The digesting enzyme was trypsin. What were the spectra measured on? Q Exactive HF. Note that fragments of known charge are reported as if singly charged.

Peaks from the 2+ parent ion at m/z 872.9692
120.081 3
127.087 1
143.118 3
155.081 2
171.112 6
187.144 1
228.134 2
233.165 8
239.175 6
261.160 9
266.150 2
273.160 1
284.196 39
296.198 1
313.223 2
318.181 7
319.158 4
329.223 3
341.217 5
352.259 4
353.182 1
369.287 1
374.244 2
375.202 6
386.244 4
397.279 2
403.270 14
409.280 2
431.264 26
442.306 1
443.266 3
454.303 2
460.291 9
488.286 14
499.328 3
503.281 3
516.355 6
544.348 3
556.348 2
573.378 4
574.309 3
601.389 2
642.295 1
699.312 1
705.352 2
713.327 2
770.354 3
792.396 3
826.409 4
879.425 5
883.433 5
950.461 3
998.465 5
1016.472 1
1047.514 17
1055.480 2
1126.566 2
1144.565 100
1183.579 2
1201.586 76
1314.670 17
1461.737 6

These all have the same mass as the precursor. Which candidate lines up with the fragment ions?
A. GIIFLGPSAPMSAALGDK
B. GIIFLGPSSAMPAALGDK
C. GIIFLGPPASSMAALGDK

C, sequence GIIFLGPPASSMAALGDK. How many b and y ions match? 13 for A, 12 for B and 15 for C.

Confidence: secure, 99%
Labelled peaks:
- immonium F, 120.081
- internal GP-CO, 127.087
- a2, 143.118
- internal GP, 155.081
- b2, 171.112
- internal IF-CO, 233.165
- internal IF, 261.160
- internal PPA, 266.150
- b3, 284.196
- internal FLG, 318.181
- y3, 319.158
- internal PPAS, 353.182
- internal IIF, 374.244
- a4, 403.270
- b4, 431.264
- y5, 503.281
- a5, 516.355
- b5, 544.348
- y7, 705.352
- y8, 792.396
- y9, 879.425
- y10, 950.461
- y11, 1047.514
- y12, 1144.565
- y13-H2O, 1183.579
- y13, 1201.586
- y14, 1314.670
- y15, 1461.737